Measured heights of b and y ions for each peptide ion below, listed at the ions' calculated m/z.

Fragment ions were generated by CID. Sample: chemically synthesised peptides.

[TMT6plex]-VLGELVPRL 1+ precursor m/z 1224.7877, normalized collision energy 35
MZ=385.256|INT=3 "y3"
MZ=442.323|INT=6 "b2"
MZ=484.324|INT=6 "y4"
MZ=499.344|INT=7 "b3"
MZ=597.408|INT=19 "y5"
MZ=628.387|INT=51 "b4"
MZ=726.451|INT=1 "y6"
MZ=741.471|INT=80 "b5"
MZ=783.472|INT=4 "y7"
MZ=840.539|INT=100 "b6"
MZ=896.556|INT=4 "y8"
MZ=937.592|INT=1 "b7"
MZ=1093.693|INT=22 "b8"

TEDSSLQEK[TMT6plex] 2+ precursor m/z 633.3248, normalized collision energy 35
MZ=231.098|INT=8 "b2"
MZ=346.124|INT=13 "b3"
MZ=376.276|INT=93 "y1"
MZ=417.250|INT=2 "y5(2+)"
MZ=433.157|INT=12 "b4"
MZ=460.766|INT=2 "y6(2+)"
MZ=505.318|INT=100 "y2"
MZ=518.280|INT=21 "y7(2+)"
MZ=520.189|INT=11 "b5"
MZ=582.801|INT=4 "y8(2+)"
MZ=746.461|INT=44 "y4"
MZ=761.331|INT=27 "b7"
MZ=833.493|INT=28 "y5"
MZ=890.374|INT=25 "b8"
MZ=920.525|INT=19 "y6"
MZ=1035.552|INT=21 "y7"

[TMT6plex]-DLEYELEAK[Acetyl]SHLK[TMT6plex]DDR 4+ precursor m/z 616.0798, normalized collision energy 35
MZ=175.119|INT=6 "y1"
MZ=290.146|INT=23 "y2"
MZ=338.196|INT=3 "y6(3+)"
MZ=345.197|INT=8 "b1"
MZ=381.719|INT=6 "y4(2+)"
MZ=405.173|INT=14 "y3"
MZ=423.909|INT=3 "y8(3+)"
MZ=438.261|INT=20 "y5(2+)"
MZ=447.588|INT=14 "y9(3+)"
MZ=458.281|INT=17 "b2"
MZ=490.602|INT=20 "y10(3+)"
MZ=506.790|INT=3 "y6(2+)"
MZ=528.297|INT=41 "y11(3+)"
MZ=529.602|INT=12 "b11(3+)"
MZ=550.307|INT=100 "y7(2+)"
MZ=567.296|INT=1 "b12(3+)"
MZ=571.311|INT=23 "y12(3+)"
MZ=587.324|INT=95 "b3"
MZ=625.665|INT=2 "y13(3+)"
MZ=635.359|INT=33 "y8(2+)"
MZ=668.679|INT=9 "y14(3+)"
MZ=670.878|INT=84 "y9(2+)"
MZ=686.382|INT=10 "b13(3+)"
MZ=706.374|INT=2 "y15(3+)"
MZ=725.369|INT=93 "b10(2+)"
MZ=735.399|INT=90 "y10(2+)"
MZ=750.387|INT=34 "b4"
MZ=763.067|INT=57 "b15(3+)"
MZ=791.941|INT=46 "y11(2+)"
MZ=793.899|INT=8 "b11(2+)"
MZ=850.441|INT=3 "b12(2+)"
MZ=856.462|INT=16 "y12(2+)"
MZ=875.515|INT=7 "y5"
MZ=879.430|INT=55 "b5"
MZ=937.994|INT=1 "y13(2+)"
MZ=992.514|INT=7 "b6"
MZ=1002.515|INT=6 "y14(2+)"
MZ=1059.057|INT=3 "y15(2+)"
MZ=1121.556|INT=5 "b7"
MZ=1192.594|INT=2 "b8"
MZ=1362.699|INT=3 "b9"

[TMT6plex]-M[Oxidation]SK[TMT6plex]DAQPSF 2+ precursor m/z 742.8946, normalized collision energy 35
MZ=253.118|INT=3 "y2"
MZ=350.171|INT=22 "y3"
MZ=377.206|INT=4 "b1"
MZ=464.238|INT=2 "b2"
MZ=468.765|INT=48 "b4(2+)"
MZ=478.230|INT=3 "y4"
MZ=504.283|INT=6 "b5(2+)"
MZ=511.279|INT=2 "y7(2+)"
MZ=549.267|INT=4 "y5"
MZ=554.795|INT=10 "y8(2+)"
MZ=568.313|INT=100 "b6(2+)"
MZ=616.839|INT=9 "b7(2+)"
MZ=660.355|INT=41 "b8(2+)"
MZ=664.294|INT=8 "y6"
MZ=821.496|INT=1 "b3"
MZ=936.522|INT=11 "b4"
MZ=1007.560|INT=5 "b5"
MZ=1021.552|INT=3 "y7"
MZ=1108.584|INT=5 "y8"
MZ=1135.618|INT=24 "b6"